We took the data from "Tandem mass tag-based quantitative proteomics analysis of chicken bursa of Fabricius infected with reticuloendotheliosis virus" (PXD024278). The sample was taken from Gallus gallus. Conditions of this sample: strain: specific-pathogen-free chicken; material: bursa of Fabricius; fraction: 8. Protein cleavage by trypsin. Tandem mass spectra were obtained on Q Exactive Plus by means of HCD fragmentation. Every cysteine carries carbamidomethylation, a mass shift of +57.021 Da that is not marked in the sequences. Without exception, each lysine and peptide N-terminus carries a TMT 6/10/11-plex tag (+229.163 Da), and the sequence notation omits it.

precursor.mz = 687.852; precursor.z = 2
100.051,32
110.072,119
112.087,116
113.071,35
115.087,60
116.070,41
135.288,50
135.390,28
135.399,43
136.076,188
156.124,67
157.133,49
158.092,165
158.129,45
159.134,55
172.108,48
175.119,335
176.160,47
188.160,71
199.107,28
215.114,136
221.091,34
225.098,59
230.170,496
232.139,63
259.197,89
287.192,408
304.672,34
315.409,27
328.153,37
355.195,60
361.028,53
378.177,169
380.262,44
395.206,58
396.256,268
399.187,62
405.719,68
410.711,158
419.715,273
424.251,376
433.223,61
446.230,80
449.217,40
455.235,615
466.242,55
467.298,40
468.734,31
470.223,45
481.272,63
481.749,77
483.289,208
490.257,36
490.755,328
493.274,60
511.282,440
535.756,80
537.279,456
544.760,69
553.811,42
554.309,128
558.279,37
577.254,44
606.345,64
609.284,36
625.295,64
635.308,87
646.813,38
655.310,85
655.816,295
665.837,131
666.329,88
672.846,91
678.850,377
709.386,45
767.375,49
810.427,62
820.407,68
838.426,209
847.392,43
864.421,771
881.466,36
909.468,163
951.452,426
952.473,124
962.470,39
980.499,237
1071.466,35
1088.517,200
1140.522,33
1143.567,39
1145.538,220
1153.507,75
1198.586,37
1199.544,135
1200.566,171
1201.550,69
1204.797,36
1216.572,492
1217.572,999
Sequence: GHSPTEAAYGR (confident, 99%)
Modified residues: only the fixed ones
Monoisotopic mass: 1373.6891 Da
Cleavages seen: 10 of 10
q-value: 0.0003
Protein: Unconventional myosin-Ig (MYO1G, Q5ZMC2)
Residues: 331-341
Measured neutral mass: 1373.689 Da
Peaks accounted for: y1+ +R at 175.119, y2+ +G at 232.139, y3+ +Y at 395.206, y4+ +A at 466.242, y5+ +A at 537.279, y7+ +TE at 767.375, y8+ +P at 864.421, y9+ +S at 951.452, y10+ +H at 1088.517, y10++ at 544.760, b1+ +G at 287.192, b2+ +H at 424.251, b3+ +S at 511.282, b5+ +PT at 709.386, b5++ at 355.195, b6+ +E at 838.426, b6++ at 419.715, b7+ +A at 909.468, b7++ at 455.235, b8+ +A at 980.499, b8++ at 490.755, b9+ +Y at 1143.567, y1-NH3+ at 158.092, y2-NH3+ at 215.114, y3-NH3+ at 378.177, y4-NH3+ at 449.217, y8-NH3+ at 847.392, y10-H2O++ at 535.756, b3-H2O+ at 493.274, b6-H2O+ at 820.407, b6-H2O++ at 410.711, b7-H2O++ at 446.230, b8-H2O++ at 481.749, a1+ at 259.197, a2+ at 396.256, a3+ at 483.289, a6+ at 810.427, a7+ at 881.466, parent-H2O++ at 678.850, int PT at 199.107, int YG at 221.091, int HS at 225.098, int PTE at 328.153, int PTEA at 399.187, int PTEAA at 470.223, immonium H at 110.072, immonium R-NH3 at 112.087, immonium Y at 136.076, intact tag at 230.170